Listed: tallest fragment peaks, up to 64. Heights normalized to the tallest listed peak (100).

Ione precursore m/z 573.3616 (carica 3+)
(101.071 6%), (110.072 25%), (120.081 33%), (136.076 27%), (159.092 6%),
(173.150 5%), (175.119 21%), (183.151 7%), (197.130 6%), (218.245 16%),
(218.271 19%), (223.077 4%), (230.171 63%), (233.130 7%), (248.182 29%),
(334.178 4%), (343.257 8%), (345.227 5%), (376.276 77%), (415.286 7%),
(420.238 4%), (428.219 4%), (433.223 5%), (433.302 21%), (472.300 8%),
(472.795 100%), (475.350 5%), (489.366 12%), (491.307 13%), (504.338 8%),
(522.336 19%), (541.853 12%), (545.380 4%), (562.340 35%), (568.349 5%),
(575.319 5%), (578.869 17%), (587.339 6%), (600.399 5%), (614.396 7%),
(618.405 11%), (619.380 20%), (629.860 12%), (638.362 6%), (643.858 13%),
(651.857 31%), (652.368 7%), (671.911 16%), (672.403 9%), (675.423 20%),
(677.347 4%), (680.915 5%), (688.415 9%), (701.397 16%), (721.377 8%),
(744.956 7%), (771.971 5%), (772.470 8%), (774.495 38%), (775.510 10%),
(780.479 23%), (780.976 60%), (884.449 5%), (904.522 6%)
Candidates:
  [TMT6plex]-IK[TMT6plex]EDVLADK[TMT6plex]: confident
Mods: a TMT 6/10/11-plex tag on the N-terminus, a TMT 6/10/11-plex tag on K2 and a TMT 6/10/11-plex tag on K9
Theoretical neutral mass: 1717.0594 Da
Precursor error: +2.1 ppm
Backbone bonds with an ion: 7 of 8
Peak assignments:
(101.071 6%) = unknown, (110.072 25%) = unknown, (120.081 33%) = unknown, (136.076 27%) = unknown, (159.092 6%) = unknown,
(173.150 5%) = unknown, (175.119 21%) = unknown, (183.151 7%) = unknown, (197.130 6%) = unknown, (218.245 16%) = unknown,
(218.271 19%) = unknown, (223.077 4%) = unknown, (230.171 63%) = whole tag, (233.130 7%) = unknown, (248.182 29%) = unknown,
(334.178 4%) = unknown, (343.257 8%) = b1, (345.227 5%) = unknown, (376.276 77%) = y1, (415.286 7%) = b3^2+,
(420.238 4%) = unknown, (428.219 4%) = unknown, (433.223 5%) = unknown, (433.302 21%) = unknown, (472.300 8%) = unknown,
(472.795 100%) = b4^2+, (475.350 5%) = unknown, (489.366 12%) = unknown, (491.307 13%) = y2, (504.338 8%) = unknown,
(522.336 19%) = b5^2+, (541.853 12%) = unknown, (545.380 4%) = unknown, (562.340 35%) = y3, (568.349 5%) = unknown,
(575.319 5%) = unknown, (578.869 17%) = b6^2+, (587.339 6%) = unknown, (600.399 5%) = unknown, (614.396 7%) = b7^2+,
(618.405 11%) = unknown, (619.380 20%) = unknown, (629.860 12%) = unknown, (638.362 6%) = unknown, (643.858 13%) = unknown,
(651.857 31%) = unknown, (652.368 7%) = unknown, (671.911 16%) = b8^2+, (672.403 9%) = unknown, (675.423 20%) = y4,
(677.347 4%) = unknown, (680.915 5%) = unknown, (688.415 9%) = y8^2+, (701.397 16%) = unknown, (721.377 8%) = unknown,
(744.956 7%) = unknown, (771.971 5%) = unknown, (772.470 8%) = unknown, (774.495 38%) = y5, (775.510 10%) = unknown,
(780.479 23%) = unknown, (780.976 60%) = unknown, (884.449 5%) = unknown, (904.522 6%) = unknown

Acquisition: Sample organism: Rattus norvegicus. The study asks how gonadotropin-releasing hormone (GnRH) stimulation changes protein abundance and protein phosphorylation in the rat adenohypophysis, in relation to FSH synthesis and secretion. Male rats received a GnRH analog (gonadorelin) or served as negative controls, three pooled replicates per group. Samples were TMT-labelled, combined, fractionated by high-pH HPLC and analysed for the proteome and an IMAC-enriched phosphoproteome. Sample conditions: material: adenohypophysis; multiplexed conditions: negative control and GnRH (gonadorelin) treated. Peptides were generated by digestion with trypsin. The measurements used Q Exactive HF as the mass spectrometer and HCD for fragmentation.